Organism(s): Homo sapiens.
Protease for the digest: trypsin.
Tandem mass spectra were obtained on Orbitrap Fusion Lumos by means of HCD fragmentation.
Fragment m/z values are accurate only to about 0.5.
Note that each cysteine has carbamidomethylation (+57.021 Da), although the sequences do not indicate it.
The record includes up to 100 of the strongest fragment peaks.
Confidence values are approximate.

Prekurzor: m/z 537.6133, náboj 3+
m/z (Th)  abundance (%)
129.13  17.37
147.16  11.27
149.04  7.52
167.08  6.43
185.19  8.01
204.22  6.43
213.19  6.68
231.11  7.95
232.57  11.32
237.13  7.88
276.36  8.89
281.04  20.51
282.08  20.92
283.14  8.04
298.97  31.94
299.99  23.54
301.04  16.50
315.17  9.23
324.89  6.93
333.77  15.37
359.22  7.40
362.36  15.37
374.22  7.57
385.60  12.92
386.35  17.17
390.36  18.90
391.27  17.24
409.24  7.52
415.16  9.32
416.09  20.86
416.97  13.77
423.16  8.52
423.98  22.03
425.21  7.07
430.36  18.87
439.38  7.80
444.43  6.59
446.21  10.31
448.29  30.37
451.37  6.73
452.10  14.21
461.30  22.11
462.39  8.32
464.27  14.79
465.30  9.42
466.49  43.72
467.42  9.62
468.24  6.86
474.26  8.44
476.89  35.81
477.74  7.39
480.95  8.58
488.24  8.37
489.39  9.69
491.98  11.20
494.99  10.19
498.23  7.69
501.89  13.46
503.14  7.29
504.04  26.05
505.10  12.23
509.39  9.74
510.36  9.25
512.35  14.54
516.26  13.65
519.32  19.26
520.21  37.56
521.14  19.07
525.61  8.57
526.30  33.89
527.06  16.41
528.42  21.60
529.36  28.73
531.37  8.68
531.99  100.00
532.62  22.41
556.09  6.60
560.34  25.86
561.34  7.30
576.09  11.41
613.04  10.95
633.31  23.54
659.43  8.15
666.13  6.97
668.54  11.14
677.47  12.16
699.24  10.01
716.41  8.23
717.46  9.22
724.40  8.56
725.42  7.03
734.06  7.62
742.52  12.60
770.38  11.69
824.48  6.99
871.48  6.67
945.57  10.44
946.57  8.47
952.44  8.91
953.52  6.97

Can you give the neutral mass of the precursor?
Using (m/z − 1.00728) × 3, the mass is 1609.818 Da.

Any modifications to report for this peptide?
No reportable modification.

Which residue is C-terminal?
Lysine, symbol K.

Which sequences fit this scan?
VRAHSDGGDGVVSQVK (prob. 99%)

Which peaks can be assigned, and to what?
147.16 [y(1)] | 231.11 [y(4)++] | 276.36 [b(5)++] | 333.77 [b(6)++] | 362.36 [b(7)++] | 374.22 [y(3)] | 439.38 [b(9)-H2O++] | 448.29 [b(9)++] | 461.30 [y(4)] | 462.39 [y(4) iso1] | 464.27 [b(4)] | 476.89 [b(10)++] | 526.30 [b(11)++] | 531.99 [precursor-H2O+++] | 560.34 [y(5)] | 561.34 [y(5) iso1] | 576.09 [b(12)++] | 659.43 [y(6)] | 716.41 [y(7)] | 871.48 [y(9)-NH3] | 945.57 [y(10)] | 952.44 [b(10)]

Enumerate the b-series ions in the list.
b4, b5, b6, b7, b9, b10, b11 and b12.